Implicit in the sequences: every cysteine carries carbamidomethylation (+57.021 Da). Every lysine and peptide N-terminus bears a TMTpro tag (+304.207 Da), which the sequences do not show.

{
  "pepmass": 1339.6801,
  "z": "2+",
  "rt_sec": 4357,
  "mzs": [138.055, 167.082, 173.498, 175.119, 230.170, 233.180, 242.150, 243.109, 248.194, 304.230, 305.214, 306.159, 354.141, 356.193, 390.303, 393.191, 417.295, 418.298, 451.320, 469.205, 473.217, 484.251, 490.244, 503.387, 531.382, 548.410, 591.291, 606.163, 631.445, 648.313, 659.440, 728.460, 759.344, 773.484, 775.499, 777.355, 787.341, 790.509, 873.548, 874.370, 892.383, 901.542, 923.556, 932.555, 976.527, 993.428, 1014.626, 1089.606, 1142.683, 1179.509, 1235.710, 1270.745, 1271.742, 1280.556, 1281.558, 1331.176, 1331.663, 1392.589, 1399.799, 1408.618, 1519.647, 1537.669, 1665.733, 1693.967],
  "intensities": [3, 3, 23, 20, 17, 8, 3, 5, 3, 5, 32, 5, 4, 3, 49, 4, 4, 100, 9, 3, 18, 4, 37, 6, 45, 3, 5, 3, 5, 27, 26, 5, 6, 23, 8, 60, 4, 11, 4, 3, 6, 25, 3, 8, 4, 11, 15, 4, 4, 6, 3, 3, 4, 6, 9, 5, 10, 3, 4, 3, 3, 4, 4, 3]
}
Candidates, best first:
* LLQNQIQQQTWTDEGTPSMR (confidence 0.99)
PTMs: only the fixed ones | Precursor mass error: +0.1 ppm | Intensity explained: 78% | Cleavages seen: 19 of 19 | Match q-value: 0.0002 | Taxon: Rattus norvegicus | Neutral mass: 2677.346 Da | Order not fixed by the main ion series: none
Identified fragments: y1 (175.12); internal LQ (242.15); internal QN (243.11); whole tag (305.21); y2 (306.16); internal LQN (356.19); a1 (390.30); y3 (393.19); b1 (418.30); y4-NH3 (473.22); internal LQNQ (484.25); y4 (490.24); a2 (503.39); b2 (531.38); y5 (591.29); a3 (631.45); y6 (648.31); b3 (659.44); y7-H2O (759.34); b4 (773.48); y7 (777.36); a5 (873.55); y8-H2O (874.37); y8 (892.38); b5 (901.54); y9 (993.43); b6 (1014.63); b7 (1142.68); y10 (1179.51); b8 (1270.75); b8 M+1 (1271.74); y11 (1280.56); y11 M+1 (1281.56); precursor-NH3(2+) (1331.18); y12 (1408.62); y13-NH3 (1519.65)

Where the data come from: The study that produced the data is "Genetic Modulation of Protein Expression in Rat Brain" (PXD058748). Source species: Rattus norvegicus. Sample details: material: whole brain. The peptides come from proteins digested with trypsin. The peptide ions were fragmented by HCD; the mass spectrometer was Orbitrap Fusion.